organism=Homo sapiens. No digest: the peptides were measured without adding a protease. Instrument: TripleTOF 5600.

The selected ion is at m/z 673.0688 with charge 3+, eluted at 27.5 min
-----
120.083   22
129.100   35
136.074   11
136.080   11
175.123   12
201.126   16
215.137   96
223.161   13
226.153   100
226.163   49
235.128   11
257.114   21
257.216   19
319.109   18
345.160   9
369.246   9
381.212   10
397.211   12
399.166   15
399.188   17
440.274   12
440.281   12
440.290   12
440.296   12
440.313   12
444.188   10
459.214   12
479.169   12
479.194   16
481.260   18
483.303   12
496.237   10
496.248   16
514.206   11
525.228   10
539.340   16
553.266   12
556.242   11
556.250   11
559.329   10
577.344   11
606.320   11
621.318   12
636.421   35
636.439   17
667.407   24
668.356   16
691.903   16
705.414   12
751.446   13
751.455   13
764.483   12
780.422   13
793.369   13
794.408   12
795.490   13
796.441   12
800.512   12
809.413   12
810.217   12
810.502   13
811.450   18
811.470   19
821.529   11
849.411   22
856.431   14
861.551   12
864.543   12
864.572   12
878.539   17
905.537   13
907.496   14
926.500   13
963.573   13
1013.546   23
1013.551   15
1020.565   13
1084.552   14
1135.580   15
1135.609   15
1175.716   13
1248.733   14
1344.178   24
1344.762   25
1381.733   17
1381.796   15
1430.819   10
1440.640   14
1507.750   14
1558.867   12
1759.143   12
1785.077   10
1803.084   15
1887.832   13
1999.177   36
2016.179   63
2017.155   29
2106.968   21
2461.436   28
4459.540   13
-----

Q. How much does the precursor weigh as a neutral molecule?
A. Take the m/z, subtract 1.00728, multiply what remains by 3, and you get 2016.185 Da.

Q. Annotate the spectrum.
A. 215.14 -> y2, 636.42 -> y6, 667.41 -> precursor-NH3(3+), 668.36 -> b5-NH3, 539.34 -> y5, 1381.80 -> b11, 1803.08 -> b15, 1248.73 -> b10-H2O, 780.42 -> b13-H2O(2+), 963.57 -> y9, 751.45 -> y7, 864.54 -> y8, 796.44 -> b6-NH3, 440.29 -> y4, 577.34 -> b9(2+), 444.19 -> b3, 1785.08 -> b15-H2O

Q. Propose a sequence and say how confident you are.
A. QEWKIKLQVLDPVPKPV
Confidence in the match: very strong, 99%

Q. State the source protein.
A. CD48 antigen (CD48, P09326), residues 119 to 135.

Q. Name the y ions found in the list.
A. y2, y4, y5, y6, y7, y8 and y9.

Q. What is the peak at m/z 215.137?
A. The ion y2 gives the peak at m/z 215.137; it corresponds to the last 2 residues (PV), charge 1+.